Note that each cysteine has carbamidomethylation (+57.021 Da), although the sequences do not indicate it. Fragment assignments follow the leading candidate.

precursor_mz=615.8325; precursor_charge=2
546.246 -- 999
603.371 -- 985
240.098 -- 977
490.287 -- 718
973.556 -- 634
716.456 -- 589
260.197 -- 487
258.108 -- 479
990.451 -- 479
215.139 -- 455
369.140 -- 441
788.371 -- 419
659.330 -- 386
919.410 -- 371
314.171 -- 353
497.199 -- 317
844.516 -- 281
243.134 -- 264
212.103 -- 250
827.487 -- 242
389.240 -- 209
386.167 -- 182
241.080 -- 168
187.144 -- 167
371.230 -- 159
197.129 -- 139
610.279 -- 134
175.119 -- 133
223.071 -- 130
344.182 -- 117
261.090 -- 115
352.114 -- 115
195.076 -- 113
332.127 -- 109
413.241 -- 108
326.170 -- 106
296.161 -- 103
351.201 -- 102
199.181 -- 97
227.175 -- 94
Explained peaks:
mz,ion
260.197,y2+
389.240,y3+
490.287,y4+
603.371,y5+
716.456,y6+
844.516,y7+
973.556,y8+
258.108,b2+
371.230,y3-H2O+
827.487,y7-NH3+
240.098,b2-H2O+
241.080,b2-NH3+
369.140,b3-H2O+
497.199,b4-H2O+
610.279,b5-H2O+
187.144,int(LT-CO)
197.129,int(LT-H2O)
199.181,int(IL-CO)
215.139,int(LT)
227.175,int(IL)
243.134,int(EL)
326.170,int(LTE-H2O)
344.182,int(LTE)
386.167,int(QEQ)
Proposed peptide: EQEQILTELK [0.99]
Elemental formula: C53H91N13O20; Precursor mass error: +0.1 ppm; Explained intensity: 66%; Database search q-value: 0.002; Neutral mass: 1229.650 Da; Specificity: one end was not made by the enzyme

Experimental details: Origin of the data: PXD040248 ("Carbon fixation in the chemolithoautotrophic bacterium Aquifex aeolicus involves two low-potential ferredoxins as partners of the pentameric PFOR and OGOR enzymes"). The specimen is from Aquifex aeolicus. Sample details: strain: VF5; material: cells; medium: SME mineral medium with thiosulfate under H2/CO2; time: late exponential phase; extract: total protein extract (5% SDS), S-Trap digestion. Peptides were generated by digestion with trypsin. Mass spectrometer Q Exactive, fragmentation HCD.